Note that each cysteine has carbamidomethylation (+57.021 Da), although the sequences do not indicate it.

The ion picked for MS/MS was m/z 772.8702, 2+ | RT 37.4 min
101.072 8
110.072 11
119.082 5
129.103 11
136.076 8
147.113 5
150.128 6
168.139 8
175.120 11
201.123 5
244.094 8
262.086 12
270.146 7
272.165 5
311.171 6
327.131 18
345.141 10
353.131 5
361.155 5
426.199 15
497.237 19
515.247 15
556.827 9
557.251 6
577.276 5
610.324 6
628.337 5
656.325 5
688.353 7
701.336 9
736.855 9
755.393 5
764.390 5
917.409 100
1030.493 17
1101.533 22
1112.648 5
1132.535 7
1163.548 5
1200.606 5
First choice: DGATVAIPNEGSNSGR
Confidence: 0.90
Alternative assignments: none in contention
PTMs: none | Calculated mass: 1543.7227 Da | Error: +2.1 ppm | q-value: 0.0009 | Measured neutral mass: 1543.726 Da
Labelled peaks: 917.41 -> y9, 1101.53 -> y11, 497.24 -> b6-18, 327.13 -> b4-18, 1030.49 -> y10, 515.25 -> b6, 426.20 -> b5-18, 175.12 -> y1, 345.14 -> b4, 244.09 -> b3, 610.32 -> b7-18, 577.28 -> y6, 201.12 -> internal-TV, 628.34 -> b7, 1200.61 -> y12

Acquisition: For digestion, trypsin was used. MS2 spectra: HCD, acquired on Q Exactive.